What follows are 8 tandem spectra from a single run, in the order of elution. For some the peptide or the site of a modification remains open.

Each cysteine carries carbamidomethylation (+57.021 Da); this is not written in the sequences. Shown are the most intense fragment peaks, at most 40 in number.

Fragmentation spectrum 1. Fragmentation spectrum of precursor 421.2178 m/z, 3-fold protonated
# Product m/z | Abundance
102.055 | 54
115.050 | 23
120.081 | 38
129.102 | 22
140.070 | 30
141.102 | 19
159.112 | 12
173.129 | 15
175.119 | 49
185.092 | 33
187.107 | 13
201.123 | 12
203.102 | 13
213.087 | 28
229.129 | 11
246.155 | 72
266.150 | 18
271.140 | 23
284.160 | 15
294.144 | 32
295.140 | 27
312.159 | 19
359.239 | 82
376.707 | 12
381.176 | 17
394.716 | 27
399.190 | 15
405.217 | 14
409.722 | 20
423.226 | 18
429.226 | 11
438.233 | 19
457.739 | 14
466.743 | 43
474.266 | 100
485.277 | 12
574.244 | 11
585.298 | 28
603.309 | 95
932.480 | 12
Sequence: ETVSK[GG]EDLAR (confidence 0.99)
Modifications: a diglycine remnant of ubiquitin on K5
Formula: C51H88N16O21
Calculated monoisotopic mass: 1260.6310 Da
Error: +0.5 ppm
Share of listed intensity explained: 62%
From protein: Pantothenate kinase 3 (Pank3, Q8R2W9)
Order not shown by the fragments: E1-V3
Explained peaks: 474.266 (y4) | 603.309 (y5) | 359.239 (y3) | 246.155 (y2) | 102.055 (a1) | 175.119 (y1) | 466.743 (y7(2+)) | 213.087 (b2-18) | 585.298 (y5-18) | 423.226 (y6(2+)) | 173.129 (TV-28 internal) | 399.190 (b4-18) | 457.739 (y7-18(2+)) | 187.107 (VS internal) | 203.102 (a2) | 932.480 (y7) | 159.112 (VS-28 internal) | 201.123 (TV internal) | 574.244 (SK[GG]ED internal) | 229.129 (y2-17)

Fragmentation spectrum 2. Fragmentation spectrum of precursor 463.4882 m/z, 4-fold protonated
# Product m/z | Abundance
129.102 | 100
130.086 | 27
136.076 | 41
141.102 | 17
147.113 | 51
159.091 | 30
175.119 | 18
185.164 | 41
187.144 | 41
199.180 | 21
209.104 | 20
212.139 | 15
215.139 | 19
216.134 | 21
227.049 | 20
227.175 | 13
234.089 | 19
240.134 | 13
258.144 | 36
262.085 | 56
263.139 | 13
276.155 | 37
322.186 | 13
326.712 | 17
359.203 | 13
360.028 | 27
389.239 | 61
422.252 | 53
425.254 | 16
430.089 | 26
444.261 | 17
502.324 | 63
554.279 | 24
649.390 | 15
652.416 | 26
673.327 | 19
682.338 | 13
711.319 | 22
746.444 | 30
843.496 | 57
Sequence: TCSDSKSK[GG]PPFLLEK (confidence 0.60); or TCSDSK[GG]SKPPFLLEK (confidence 0.40)
From protein: Nck-associated protein 1-like (Nckap1l, Q8K1X4)
Explained peaks under the best match: 129.102 (y1-18) | 502.324 (y4) | 389.239 (y3) | 843.496 (y7) | 262.085 (b2) | 422.252 (y7(2+)) | 147.113 (y1) | 276.155 (y2) | 258.144 (y2-18) | 746.444 (y6) | 130.086 (y1-17) | 216.134 (SK internal) | 199.180 (LL-28 internal) | 234.089 (a2) | 649.390 (y5) | 227.175 (LL internal)

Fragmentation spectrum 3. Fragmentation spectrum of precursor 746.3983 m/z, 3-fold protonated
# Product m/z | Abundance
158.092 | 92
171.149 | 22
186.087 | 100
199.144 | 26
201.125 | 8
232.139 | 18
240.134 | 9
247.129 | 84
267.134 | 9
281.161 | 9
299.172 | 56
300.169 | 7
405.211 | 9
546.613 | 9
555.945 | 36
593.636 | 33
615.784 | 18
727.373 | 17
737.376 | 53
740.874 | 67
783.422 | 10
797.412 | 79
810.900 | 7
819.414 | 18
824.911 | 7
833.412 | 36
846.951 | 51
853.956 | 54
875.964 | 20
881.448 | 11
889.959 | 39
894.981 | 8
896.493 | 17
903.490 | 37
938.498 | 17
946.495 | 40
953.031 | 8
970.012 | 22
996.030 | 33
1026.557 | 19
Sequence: NALGK[GG]ETVEKENTHLIVVE (confidence 0.85); or another sequence or form (confidence 0.15)
Modifications: a diglycine remnant of ubiquitin on K5
Formula: C96H161N27O34
Calculated monoisotopic mass: 2236.1699 Da
Error: +1.4 ppm
Share of listed intensity explained: 51%
From protein: Toll-like receptor 13 (Tlr13, Q6R5N8)
Order not shown by the fragments: N1-A2, G4-E6, T7-H14, V18-E19
Explained peaks: 186.087 (b2) | 158.092 (a2) | 247.129 (y2) | 299.172 (b3) | 946.495 (b16(2+)) | 889.959 (b15(2+)) | 833.412 (b14(2+)) | 996.030 (b17(2+)) | 199.144 (VV internal) | 970.012 (y16(2+)) | 171.149 (VV-28 internal) | 1026.557 (y17(2+)) | 727.373 (b6) | 881.448 (b15-17(2+)) | 281.161 (b3-18) | 201.125 (TV internal) | 300.169 (GK[GG] internal)

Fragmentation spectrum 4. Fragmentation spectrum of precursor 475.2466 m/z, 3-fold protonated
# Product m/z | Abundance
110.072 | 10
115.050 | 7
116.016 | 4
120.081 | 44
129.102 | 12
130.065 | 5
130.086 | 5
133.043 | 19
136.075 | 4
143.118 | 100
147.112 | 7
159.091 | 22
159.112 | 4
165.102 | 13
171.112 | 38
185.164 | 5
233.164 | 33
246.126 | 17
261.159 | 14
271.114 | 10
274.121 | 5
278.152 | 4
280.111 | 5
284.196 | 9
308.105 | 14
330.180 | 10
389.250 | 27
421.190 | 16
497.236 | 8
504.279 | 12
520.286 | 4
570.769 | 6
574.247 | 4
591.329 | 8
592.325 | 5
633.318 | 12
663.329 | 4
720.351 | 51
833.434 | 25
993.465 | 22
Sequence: AVLFCLSEDK[GG]K (confidence 0.99)
Modifications: a diglycine remnant of ubiquitin on K10
Formula: C62H102N16O20S
Calculated monoisotopic mass: 1422.7177 Da
Error: +0.2 ppm
Share of listed intensity explained: 81%
From protein: Cofilin-1 (Cfl1, P18760)
Order not shown by the fragments: A1-V2
Explained peaks: 143.118 (a2) | 720.351 (y5) | 120.081 (F immonium) | 171.112 (b2) | 233.164 (LF-28 internal) | 389.250 (y2) | 833.434 (y6) | 993.465 (y7) | 133.043 (C(cam) immonium) | 246.126 (CL-28 internal) | 421.190 (LFC internal) | 261.159 (LF internal) | 308.105 (FC internal) | 129.102 (y1-18) | 504.279 (y3) | 633.318 (y4) | 284.196 (b3) | 497.236 (y7(2+)) | 147.112 (y1) | 570.769 (y8(2+)) | 274.121 (CL internal) | 130.086 (y1-17) | 280.111 (FC-28 internal) | 574.247 (SEDK[GG] internal)

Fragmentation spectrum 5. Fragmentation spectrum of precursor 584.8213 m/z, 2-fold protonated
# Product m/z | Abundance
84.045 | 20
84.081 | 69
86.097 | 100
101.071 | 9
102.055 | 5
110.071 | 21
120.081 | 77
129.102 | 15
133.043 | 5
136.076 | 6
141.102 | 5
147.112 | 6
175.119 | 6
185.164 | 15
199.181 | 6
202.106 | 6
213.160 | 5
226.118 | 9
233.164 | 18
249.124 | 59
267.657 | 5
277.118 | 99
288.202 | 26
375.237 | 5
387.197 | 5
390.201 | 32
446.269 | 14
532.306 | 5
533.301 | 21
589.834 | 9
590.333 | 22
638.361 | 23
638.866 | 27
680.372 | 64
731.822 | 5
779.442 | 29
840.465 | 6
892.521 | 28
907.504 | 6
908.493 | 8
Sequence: FELVFSGK[GG]K (confidence 0.99)
Modifications: a diglycine remnant of ubiquitin on K8
Formula: C55H85N13O15
Calculated monoisotopic mass: 1167.6288 Da
Error: -0.7 ppm
Share of listed intensity explained: 74%
From protein: Pleckstrin homology domain-containing family M member 1 (Plekhm1, Q7TSI1)
Order not shown by the fragments: F1-E2, G7-K8
Explained peaks: 86.097 (L/I immonium) | 277.118 (b2) | 120.081 (F immonium) | 84.081 (K-17 immonium) | 680.372 (y5) | 249.124 (a2) | 390.201 (b3) | 779.442 (y6) | 892.521 (y7) | 533.301 (y4) | 84.045 (E-18 immonium) | 129.102 (y1-18) | 185.164 (LV-28 internal) | 446.269 (y3) | 147.112 (y1) | 213.160 (LV internal) | 102.055 (E immonium) | 387.197 (SGK[GG] internal)

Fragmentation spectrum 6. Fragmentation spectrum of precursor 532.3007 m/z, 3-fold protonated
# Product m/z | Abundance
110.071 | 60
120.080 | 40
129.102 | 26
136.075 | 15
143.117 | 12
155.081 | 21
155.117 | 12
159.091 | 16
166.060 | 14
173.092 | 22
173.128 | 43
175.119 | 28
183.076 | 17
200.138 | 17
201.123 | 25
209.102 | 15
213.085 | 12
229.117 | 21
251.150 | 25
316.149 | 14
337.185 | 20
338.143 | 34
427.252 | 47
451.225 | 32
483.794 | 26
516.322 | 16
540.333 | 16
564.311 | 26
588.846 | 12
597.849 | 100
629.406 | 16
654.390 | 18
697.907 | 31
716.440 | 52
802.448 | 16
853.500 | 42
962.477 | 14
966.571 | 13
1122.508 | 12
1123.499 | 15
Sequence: EASIDILHSIVK[GG]R (confidence 0.99)
Modifications: a diglycine remnant of ubiquitin on K12
Formula: C69H119N21O22
Calculated monoisotopic mass: 1593.8839 Da
Error: -2.2 ppm
Share of listed intensity explained: 64%
From protein: 26S proteasome non-ATPase regulatory subunit 11 (Psmd11, Q8BG32)
Order not shown by the fragments: E1-A2, V11-K12
Explained peaks: 597.849 (y9(2+)) | 110.071 (H immonium) | 716.440 (y5) | 427.252 (y6(2+)) | 173.128 (SI-28 internal) | 853.500 (y6) | 697.907 (y11(2+)) | 175.119 (y1) | 483.794 (y7(2+)) | 251.150 (LH internal) | 201.123 (SI internal) | 173.092 (a2) | 229.117 (ID internal) | 654.390 (y10(2+)) | 183.076 (b2-18) | 629.406 (y4) | 540.333 (y8(2+)) | 516.322 (y3) | 316.149 (SID internal) | 966.571 (y7) | 588.846 (y9-18(2+))

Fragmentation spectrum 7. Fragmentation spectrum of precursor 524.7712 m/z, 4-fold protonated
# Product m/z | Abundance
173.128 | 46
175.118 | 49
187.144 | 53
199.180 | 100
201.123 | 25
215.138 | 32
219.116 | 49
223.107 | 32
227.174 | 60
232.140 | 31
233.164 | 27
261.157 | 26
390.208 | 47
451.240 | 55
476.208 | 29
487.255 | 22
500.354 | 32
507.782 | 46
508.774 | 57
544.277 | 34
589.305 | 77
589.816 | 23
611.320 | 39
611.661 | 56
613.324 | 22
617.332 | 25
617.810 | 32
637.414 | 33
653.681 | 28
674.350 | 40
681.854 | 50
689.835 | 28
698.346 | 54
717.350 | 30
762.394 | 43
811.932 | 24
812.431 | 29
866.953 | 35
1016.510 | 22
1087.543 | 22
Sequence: YSLEQIHWEVSK[GG]HLGR (confidence 0.90)
Modifications: a diglycine remnant of ubiquitin on K12
Formula: C94H142N28O27
Calculated monoisotopic mass: 2095.0599 Da
Error: -2.0 ppm
Share of listed intensity explained: 16%
From protein: F-box/LRR-repeat protein 3 (Fbxl3, Q8C4V4)
Order not shown by the fragments: Y1-L3, E4-I6, W8-L14
Explained peaks: 681.854 (y10(2+)) | 175.118 (y1) | 866.953 (y13(2+)) | 223.107 (a2) | 232.140 (y2) | 717.350 (b6-17) | 613.324 (y9(2+))

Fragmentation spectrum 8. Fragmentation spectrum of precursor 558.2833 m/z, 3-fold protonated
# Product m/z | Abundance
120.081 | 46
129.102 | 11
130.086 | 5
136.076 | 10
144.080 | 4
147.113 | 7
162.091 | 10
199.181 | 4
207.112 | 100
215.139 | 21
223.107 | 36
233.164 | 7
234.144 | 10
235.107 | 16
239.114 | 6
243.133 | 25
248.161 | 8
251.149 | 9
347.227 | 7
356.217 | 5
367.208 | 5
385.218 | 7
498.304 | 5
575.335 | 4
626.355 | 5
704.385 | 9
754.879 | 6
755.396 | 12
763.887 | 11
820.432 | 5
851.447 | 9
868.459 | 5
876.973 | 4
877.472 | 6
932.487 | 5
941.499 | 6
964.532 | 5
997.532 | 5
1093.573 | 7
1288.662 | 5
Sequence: SYSK[GG]ELFEEVISK (confidence 0.99)
Modifications: a diglycine remnant of ubiquitin on K4
Formula: C75H117N17O26
Calculated monoisotopic mass: 1671.8356 Da
Error: -4.5 ppm
Share of listed intensity explained: 45%
Order not shown by the fragments: S1-K4, E9-V10
Explained peaks: 120.081 (F immonium) | 223.107 (a2) | 243.133 (EL internal) | 215.139 (y4-17(2+)) | 129.102 (y1-18) | 136.076 (Y immonium) | 234.144 (y2) | 704.385 (y6) | 851.447 (y7) | 147.113 (y1) | 1093.573 (y9) | 347.227 (y3) | 964.532 (y8) | 130.086 (y1-17) | 575.335 (y5)

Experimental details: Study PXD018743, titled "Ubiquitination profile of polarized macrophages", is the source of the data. Biological source: Mus musculus. Urea lysis, DTT reduction, iodoacetamide alkylation, trypsin digestion, C18 desalting, K-ε-GG antibody enrichment (PTMScan); nanoLC on 30 cm C18 column, Q Exactive Plus data-dependent top 10, positive mode. Experimental condition: material: macrophages; treatment: vehicle (PBS); extract: K-ε-GG ubiquitin remnant peptide enrichment. The digesting enzyme was trypsin. These are HCD spectra.